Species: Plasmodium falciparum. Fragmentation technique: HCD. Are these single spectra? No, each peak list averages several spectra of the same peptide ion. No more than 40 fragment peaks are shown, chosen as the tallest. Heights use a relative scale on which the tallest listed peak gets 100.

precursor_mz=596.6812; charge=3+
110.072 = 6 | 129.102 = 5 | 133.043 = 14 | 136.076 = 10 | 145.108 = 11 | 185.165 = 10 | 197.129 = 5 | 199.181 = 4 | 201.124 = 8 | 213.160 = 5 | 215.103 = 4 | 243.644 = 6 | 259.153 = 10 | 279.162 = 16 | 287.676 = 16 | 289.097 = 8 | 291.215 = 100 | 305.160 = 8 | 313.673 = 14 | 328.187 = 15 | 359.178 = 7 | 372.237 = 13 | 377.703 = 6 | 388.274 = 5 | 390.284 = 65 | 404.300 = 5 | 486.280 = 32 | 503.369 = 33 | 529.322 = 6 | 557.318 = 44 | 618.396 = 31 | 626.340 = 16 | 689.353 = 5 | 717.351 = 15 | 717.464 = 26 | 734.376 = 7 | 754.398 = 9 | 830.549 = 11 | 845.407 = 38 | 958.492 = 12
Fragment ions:
291.215,y1 +K(itraq4)
390.284,y2 +V
503.369,y3 +I
618.396,y4 +D
717.464,y5 +V
830.549,y6 +I
259.153,b1 +(itraq4)-N
372.237,b2 +I
486.280,b3 +N
557.318,b4 +A
717.351,b5 +C(cam)
845.407,b6 +Q
958.492,b7 +I
529.322,a4
689.353,a5
185.165,internal-IV-CO
213.160,internal-IV
215.103,internal-VD
289.097,internal-C(cam)Q
328.187,internal-IVD
133.043,imm. C(cam)
145.108,whole tag
Matches:
1. (itraq4)-NINAC(cam)QIIVDIVK(itraq4) (99%)
Mods: an iTRAQ 4-plex tag on the N-terminus, carbamidomethylation on C5 and an iTRAQ 4-plex tag on K13 | Calculated mass: 1787.0219 Da | Matched intensity: 77% | Protein: T-complex protein 1 subunit eta (MAL3P3.6, O77323) | Protein's organism: Plasmodium falciparum